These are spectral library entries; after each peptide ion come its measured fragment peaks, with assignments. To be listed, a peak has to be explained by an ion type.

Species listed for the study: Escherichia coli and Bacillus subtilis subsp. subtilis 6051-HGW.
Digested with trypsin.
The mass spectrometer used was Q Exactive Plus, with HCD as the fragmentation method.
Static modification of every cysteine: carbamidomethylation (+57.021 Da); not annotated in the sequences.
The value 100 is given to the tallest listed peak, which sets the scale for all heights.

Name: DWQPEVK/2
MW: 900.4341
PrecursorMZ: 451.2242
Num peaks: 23
72.081 7 V immonium
84.045 22 E-H2O immonium
84.081 7 K-NH3 immonium
88.040 11 a1
101.071 33 Q immonium
102.055 2 E immonium
129.102 10 y1-H2O
130.086 9 y1-NH3
147.113 19 y1
159.092 8 W immonium
227.102 17 int. PE
228.169 3 y2-H2O
246.181 37 y2
274.118 100 a2
284.103 32 b2-H2O
302.113 33 b2
326.171 13 int. PEV
357.214 4 y3-H2O
375.224 3 y3
472.276 78 y4
582.325 25 y5-H2O
583.310 38 y5-NH3
600.333 11 y5
Certainty: 99%

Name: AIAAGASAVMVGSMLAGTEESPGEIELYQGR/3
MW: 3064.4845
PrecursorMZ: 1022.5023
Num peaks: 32
232.140 13 y2
256.165 18 b3
259.092 5 int. EE
284.123 11 int. PGE
360.198 19 y3
455.261 8 b6
523.262 30 y4
524.280 5 b7-H2O
542.294 8 b7
581.298 31 y10++
595.320 10 b8-H2O
613.332 9 b8
624.816 10 y11++
636.348 17 y5
694.396 5 b9-H2O
712.402 18 b9
765.390 26 y6
843.440 9 b10
878.469 23 y7
942.515 16 b11
1007.519 4 y8
1064.534 14 y9
1068.543 4 b13-H2O
1161.587 100 y10
1199.580 9 b14-H2O
1248.623 38 y11
1377.665 27 y12
1607.769 4 y14
1646.763 10 y15-H2O
1664.771 23 y15
1717.791 4 y16-H2O
1735.800 13 y16
Certainty: 99%

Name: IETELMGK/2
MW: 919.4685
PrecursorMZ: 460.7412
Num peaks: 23
74.061 1 T immonium
84.045 4 E-H2O immonium
84.081 6 K-NH3 immonium
86.097 100 L/I immonium
102.055 5 E immonium
129.102 8 y1-H2O
130.086 2 y1-NH3
147.113 4 y1
204.134 9 y2
213.086 1 int. ET-H2O
215.139 32 a2
231.098 5 int. ET
243.133 18 b2
335.175 13 y3
342.128 1 int. ETE-H2O
344.180 8 b3
360.141 1 int. ETE
448.258 9 y4
455.215 1 b4-H2O
473.222 1 b4
577.300 4 y5
678.348 19 y6
807.386 1 y7
Certainty: 99%

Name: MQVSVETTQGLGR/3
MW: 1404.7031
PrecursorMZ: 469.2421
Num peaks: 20
101.071 7 Q immonium
102.055 19 E immonium
104.053 27 M immonium
159.112 25 int. VS-CO
175.119 17 y1
187.108 8 int. VS
201.124 91 int. VE-CO
215.115 6 y2-NH3
229.118 19 int. VE
232.141 9 y2
243.079 6 b2-NH3
260.106 50 b2
345.225 9 y3
359.175 7 b3
402.246 100 y4
513.277 30 y5-NH3
527.263 7 b5-H2O
530.304 40 y5
631.347 19 y6
732.397 6 y7
Certainty: 99%

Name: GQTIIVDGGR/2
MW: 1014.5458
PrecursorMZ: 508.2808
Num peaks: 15
72.081 14 V immonium
84.045 9 Q-NH3 immonium
86.097 29 L/I immonium
169.061 38 b2-NH3
186.088 35 b2
187.144 14 int. TI-CO
215.140 11 int. TI
269.125 36 b3-H2O
287.134 35 b3
289.162 67 y3
404.188 18 y4
503.256 40 y5
616.342 100 y6
729.421 13 y7
830.466 32 y8
Certainty: 99%